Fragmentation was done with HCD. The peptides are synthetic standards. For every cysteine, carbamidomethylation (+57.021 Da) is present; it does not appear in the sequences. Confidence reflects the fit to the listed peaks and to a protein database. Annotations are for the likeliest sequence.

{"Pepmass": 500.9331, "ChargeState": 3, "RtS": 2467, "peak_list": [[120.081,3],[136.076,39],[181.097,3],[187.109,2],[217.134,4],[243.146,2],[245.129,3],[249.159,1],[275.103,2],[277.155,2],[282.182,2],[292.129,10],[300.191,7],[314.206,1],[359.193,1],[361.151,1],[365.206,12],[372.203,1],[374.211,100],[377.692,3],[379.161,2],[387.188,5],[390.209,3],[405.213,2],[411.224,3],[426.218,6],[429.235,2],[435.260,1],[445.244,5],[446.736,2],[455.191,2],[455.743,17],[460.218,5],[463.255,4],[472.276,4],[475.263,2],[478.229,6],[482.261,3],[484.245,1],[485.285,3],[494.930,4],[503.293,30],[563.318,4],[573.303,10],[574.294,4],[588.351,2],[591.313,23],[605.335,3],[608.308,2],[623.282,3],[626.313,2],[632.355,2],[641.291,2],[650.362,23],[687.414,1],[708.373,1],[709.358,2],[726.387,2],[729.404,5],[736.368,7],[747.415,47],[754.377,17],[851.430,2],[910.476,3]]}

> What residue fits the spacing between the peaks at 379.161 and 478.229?
The difference is 99.068, which corresponds to valine (V), residue mass 99.068.

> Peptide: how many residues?
12 amino acid residues.

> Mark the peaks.
120.081 immonium F; 136.076 immonium Y; 187.109 internal-SV; 217.134 internal-PF-CO; 243.146 y4-H2O^2; 245.129 internal-PF; 249.159 internal-IY-CO; 275.103 b2-NH3; 277.155 internal-IY; 282.182 internal-SVI-H2O; 292.129 b2; 300.191 internal-SVI; 361.151 b3-H2O; 365.206 y6-H2O^2; 372.203 y3-H2O; 374.211 y6^2; 379.161 b3; 390.209 y3; 445.244 internal-PFLS; 446.736 y7-H2O^2; 455.743 y7^2; 460.218 b4-H2O; 463.255 internal-SVIY; 478.229 b4; 485.285 y4-H2O; 494.930 parent-H2O^3; 503.293 y4; 563.318 a5; 573.303 b5-H2O; 591.313 b5; 605.335 y10^2; 632.355 y5-H2O; 650.362 y5; 726.387 a6; 729.404 y6-H2O; 736.368 b6-H2O; 747.415 y6; 754.377 b6; 851.430 b7; 910.476 y7

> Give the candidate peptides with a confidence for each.
YQSVIYPFLSQR
Estimated confidence: 99%

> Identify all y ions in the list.
y3, y4, y5, y6, y7 and y10.

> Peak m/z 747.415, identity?
The ion y6 gives the peak at m/z 747.415; it corresponds to the last 6 residues (PFLSQR), charge 1+.

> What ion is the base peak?
The ion y6^2 gives the peak at m/z 374.211; it corresponds to the last 6 residues (PFLSQR), charge 2+.

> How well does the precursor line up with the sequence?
+0.1 ppm, based on a calculated m/z of 500.9330.